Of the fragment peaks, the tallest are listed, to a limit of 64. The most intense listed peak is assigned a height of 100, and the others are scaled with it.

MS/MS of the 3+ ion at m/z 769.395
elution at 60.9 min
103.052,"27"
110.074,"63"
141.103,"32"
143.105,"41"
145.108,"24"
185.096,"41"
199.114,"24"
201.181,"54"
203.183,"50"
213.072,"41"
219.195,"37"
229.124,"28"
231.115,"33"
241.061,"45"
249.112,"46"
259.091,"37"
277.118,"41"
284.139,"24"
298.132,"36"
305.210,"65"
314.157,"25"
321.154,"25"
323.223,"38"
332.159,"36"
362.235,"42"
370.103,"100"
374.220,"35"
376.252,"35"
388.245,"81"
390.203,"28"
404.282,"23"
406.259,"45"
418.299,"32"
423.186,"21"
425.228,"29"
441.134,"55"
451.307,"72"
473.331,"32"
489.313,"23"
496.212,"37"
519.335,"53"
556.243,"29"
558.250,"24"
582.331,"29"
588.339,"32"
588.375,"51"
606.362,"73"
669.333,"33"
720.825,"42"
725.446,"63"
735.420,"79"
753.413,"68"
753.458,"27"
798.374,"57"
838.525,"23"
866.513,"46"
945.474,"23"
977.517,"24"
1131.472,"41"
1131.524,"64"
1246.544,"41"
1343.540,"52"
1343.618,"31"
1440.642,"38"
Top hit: [iTRAQ8plex]-TISFIPPDGEFELMSYR
Estimated confidence: very strong, 99%
PTMs: an iTRAQ 8-plex tag on the N-terminus
Chemical formula: C99[13C]7H160N23[15N]O31S
Explained intensity: 31%
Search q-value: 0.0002
Protein's organism: Rattus norvegicus
Ion assignments: 305.210 is whole tag, 321.154 is y2-NH3, 390.203 is FEL internal, 406.259 is b1, 519.335 is b2, 588.375 is b3-H2O, 669.333 is y5, 720.825 is y12++, 725.446 is a4, 735.420 is b4-H2O, 753.458 is b4, 798.374 is y6, 838.525 is a5, 866.513 is b5, 1131.524 is y9, 1246.544 is y10, 1343.618 is y11, 1440.642 is y12

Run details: The sample was obtained from Rattus norvegicus. The sample: strain: Sprague-Dawley; material: whole brain tissue; time: 24 h after surgery; mixed groups: cecal ligation and puncture sepsis and sham surgery. Protein digestion was performed with trypsin. Recorded on TripleTOF 5600.